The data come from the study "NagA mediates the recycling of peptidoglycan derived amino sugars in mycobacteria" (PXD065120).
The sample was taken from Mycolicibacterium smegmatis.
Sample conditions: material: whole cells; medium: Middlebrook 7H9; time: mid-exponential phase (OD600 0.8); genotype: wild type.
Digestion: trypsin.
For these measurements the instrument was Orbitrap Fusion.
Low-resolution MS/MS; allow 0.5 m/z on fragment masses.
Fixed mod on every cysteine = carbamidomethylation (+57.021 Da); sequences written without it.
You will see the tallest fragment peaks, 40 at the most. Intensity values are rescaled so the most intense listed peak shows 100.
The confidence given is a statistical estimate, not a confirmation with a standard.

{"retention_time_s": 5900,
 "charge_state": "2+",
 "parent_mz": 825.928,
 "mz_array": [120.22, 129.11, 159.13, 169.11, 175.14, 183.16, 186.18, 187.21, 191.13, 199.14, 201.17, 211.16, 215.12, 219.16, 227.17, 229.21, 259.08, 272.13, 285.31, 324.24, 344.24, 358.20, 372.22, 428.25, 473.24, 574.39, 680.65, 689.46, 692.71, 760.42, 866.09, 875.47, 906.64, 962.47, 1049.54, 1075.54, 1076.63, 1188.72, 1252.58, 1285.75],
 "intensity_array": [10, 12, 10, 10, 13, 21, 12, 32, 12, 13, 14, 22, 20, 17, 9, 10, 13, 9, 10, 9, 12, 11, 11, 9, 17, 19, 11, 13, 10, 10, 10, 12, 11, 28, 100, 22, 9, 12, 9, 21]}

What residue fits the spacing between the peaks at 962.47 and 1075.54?
Subtraction gives 113.07, which matches the residue mass of leucine or isoleucine (L/I) (113.08).

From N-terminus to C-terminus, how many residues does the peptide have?
It contains 16 residues.

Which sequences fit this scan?
FAFPLLSDADGTVAAR (0.99)

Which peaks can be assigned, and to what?
y(1) at 175.14; a(2) at 191.13; b(2)-H2O at 201.17; b(2) at 219.16; y(2)-NH3 at 229.21; y(6) at 574.39; b(6) or y(7) at 689.46; y(8) at 760.42; y(9) at 875.47; y(10) at 962.47; a(10) at 1049.54; y(11) at 1075.54; y(11) 13C at 1076.63; y(12) at 1188.72; y(13) at 1285.75

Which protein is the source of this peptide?
thioredoxin-dependent peroxiredoxin (MSMEG_3216, A0QX92), residues 88 to 103.

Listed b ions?
b2.

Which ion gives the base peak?
The ion observed at m/z 1049.54 is a(10). It represents the first 10 residues (FAFPLLSDAD), charge 1+, minus CO.